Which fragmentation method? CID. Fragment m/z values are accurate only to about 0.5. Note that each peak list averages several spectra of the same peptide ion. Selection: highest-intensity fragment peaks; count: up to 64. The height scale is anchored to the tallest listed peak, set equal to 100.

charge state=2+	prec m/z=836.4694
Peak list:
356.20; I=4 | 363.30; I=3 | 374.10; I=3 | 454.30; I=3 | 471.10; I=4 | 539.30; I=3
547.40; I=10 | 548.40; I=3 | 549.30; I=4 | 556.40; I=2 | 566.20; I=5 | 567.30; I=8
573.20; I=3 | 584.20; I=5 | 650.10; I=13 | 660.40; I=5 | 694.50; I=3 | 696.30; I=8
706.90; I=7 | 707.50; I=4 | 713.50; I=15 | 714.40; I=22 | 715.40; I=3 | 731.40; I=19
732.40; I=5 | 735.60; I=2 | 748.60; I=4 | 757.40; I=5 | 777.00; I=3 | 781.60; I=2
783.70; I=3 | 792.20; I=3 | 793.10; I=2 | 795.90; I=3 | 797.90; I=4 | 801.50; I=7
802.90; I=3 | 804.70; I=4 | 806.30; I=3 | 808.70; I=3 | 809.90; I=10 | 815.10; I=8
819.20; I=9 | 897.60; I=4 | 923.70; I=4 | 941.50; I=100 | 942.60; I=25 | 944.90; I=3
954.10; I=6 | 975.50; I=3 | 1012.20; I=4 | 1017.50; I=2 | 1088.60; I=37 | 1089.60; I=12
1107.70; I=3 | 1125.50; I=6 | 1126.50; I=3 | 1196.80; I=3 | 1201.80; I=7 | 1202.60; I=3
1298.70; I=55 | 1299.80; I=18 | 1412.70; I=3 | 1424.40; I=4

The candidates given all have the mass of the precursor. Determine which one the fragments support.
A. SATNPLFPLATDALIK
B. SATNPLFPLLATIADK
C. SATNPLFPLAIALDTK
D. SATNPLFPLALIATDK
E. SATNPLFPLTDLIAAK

C fits best.

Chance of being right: 0.99
Peak identities: 356.20 (b4-H2O), 363.30 (y3), 374.10 (b4), 454.30 (b5-NH3), 547.40 (y5), 548.40 (y5 13C), 566.20 (b6-H2O), 567.30 (b6-NH3), 584.20 (b6), 650.10 (y12++), 660.40 (y6), 706.90 (y13++), 713.50 (y7-H2O or b7-H2O), 714.40 (y7-NH3 or b7-NH3), 731.40 (b7 or y7), 757.40 (y14++), 941.50 (y9), 942.60 (y9 13C), 1088.60 (y10), 1089.60 (y10 13C), 1107.70 (b11-H2O), 1125.50 (b11), 1126.50 (b11 13C), 1201.80 (y11), 1298.70 (y12), 1299.80 (y12 13C), 1412.70 (y13)